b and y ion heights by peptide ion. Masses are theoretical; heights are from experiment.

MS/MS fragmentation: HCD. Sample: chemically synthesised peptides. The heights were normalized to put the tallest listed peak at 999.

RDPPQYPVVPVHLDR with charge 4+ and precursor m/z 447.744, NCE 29
1. mass=175.12, height=100 "y1"
2. mass=233.62, height=80 "b4 2+"
3. mass=270.65, height=70 "y4 2+"
4. mass=272.14, height=210 "b2"
5. mass=290.15, height=20 "y2"
6. mass=297.65, height=80 "b5 2+"
7. mass=320.18, height=20 "y5 2+"
8. mass=344.54, height=290 "y9 3+"
9. mass=368.71, height=320 "y6 2+"
10. mass=369.19, height=420 "b3"
11. mass=379.19, height=20 "b6 2+"
12. mass=403.23, height=60 "y3"
13. mass=418.24, height=220 "y7 2+"
14. mass=466.24, height=20 "b4"
15. mass=467.78, height=20 "y8 2+"
16. mass=516.30, height=240 "y9 2+"
17. mass=540.29, height=90 "y4"
18. mass=594.30, height=869 "b5"
19. mass=597.84, height=40 "y10 2+"
20. mass=639.36, height=50 "y5"
21. mass=736.41, height=999 "y6"
22. mass=757.36, height=110 "b6"
23. mass=835.48, height=220 "y7"
24. mass=934.55, height=80 "y8"
25. mass=1031.60, height=10 "y9"

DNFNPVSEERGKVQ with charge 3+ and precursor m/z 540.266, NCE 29
1. mass=147.08, height=80 "y1"
2. mass=230.08, height=340 "b2"
3. mass=246.14, height=40 "y2"
4. mass=358.71, height=30 "y6 2+"
5. mass=377.15, height=60 "b3"
6. mass=466.74, height=80 "y8 2+"
7. mass=491.19, height=10 "b4"
8. mass=516.28, height=60 "y9 2+"
9. mass=564.80, height=999 "y10 2+"
10. mass=621.83, height=240 "y11 2+"
11. mass=695.36, height=120 "y12 2+"
12. mass=716.40, height=10 "y6"
13. mass=845.45, height=10 "y7"
14. mass=932.48, height=90 "y8"
15. mass=1031.55, height=20 "y9"
16. mass=1128.60, height=20 "y10"

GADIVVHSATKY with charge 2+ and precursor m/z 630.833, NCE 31
1. mass=129.07, height=180 "b2"
2. mass=182.08, height=140 "y1"
3. mass=244.09, height=999 "b3"
4. mass=310.18, height=260 "y2"
5. mass=357.18, height=619 "b4"
6. mass=411.22, height=150 "y3"
7. mass=452.75, height=100 "y8 2+"
8. mass=456.25, height=380 "b5"
9. mass=482.26, height=90 "y4"
10. mass=509.29, height=210 "y9 2+"
11. mass=540.30, height=80 "b11 2+"
12. mass=566.80, height=250 "y10 2+"
13. mass=569.29, height=330 "y5"
14. mass=602.32, height=60 "y11 2+"
15. mass=692.37, height=160 "b7"
16. mass=706.35, height=599 "y6"
17. mass=779.40, height=110 "b8"
18. mass=805.42, height=729 "y7"
19. mass=850.44, height=200 "b9"
20. mass=904.49, height=729 "y8"
21. mass=951.49, height=500 "b10"
22. mass=1017.57, height=150 "y9"
23. mass=1132.60, height=180 "y10"

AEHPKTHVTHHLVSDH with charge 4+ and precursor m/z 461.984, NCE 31
1. mass=156.08, height=601 "y1"
2. mass=201.09, height=182 "b2"
3. mass=271.10, height=136 "y2"
4. mass=285.65, height=34 "y5 2+"
5. mass=338.15, height=454 "b3"
6. mass=354.18, height=636 "y6 2+"
7. mass=358.14, height=340 "y3"
8. mass=394.53, height=57 "y10 3+"
9. mass=401.20, height=79 "b7 2+"
10. mass=422.71, height=125 "y7 2+"
11. mass=425.88, height=182 "b11 3+"
12. mass=457.20, height=670 "y4"
13. mass=463.58, height=79 "b12 3+"
14. mass=470.91, height=57 "y12 3+"
15. mass=473.23, height=170 "y8 2+"
16. mass=503.26, height=999 "y13 3+"
17. mass=522.76, height=261 "y9 2+"
18. mass=548.95, height=488 "y14 3+"
19. mass=563.95, height=45 "b15 3+"
20. mass=569.79, height=284 "b10 2+"
21. mass=570.29, height=681 "y5"
22. mass=591.29, height=102 "y10 2+"
23. mass=591.96, height=68 "y15 3+"
24. mass=638.32, height=182 "b11 2+"
25. mass=641.82, height=238 "y11 2+"
26. mass=705.87, height=91 "y12 2+"
27. mass=707.35, height=159 "y6"
28. mass=754.39, height=125 "y13 2+"
29. mass=945.45, height=45 "y8"
30. mass=1001.52, height=57 "b9"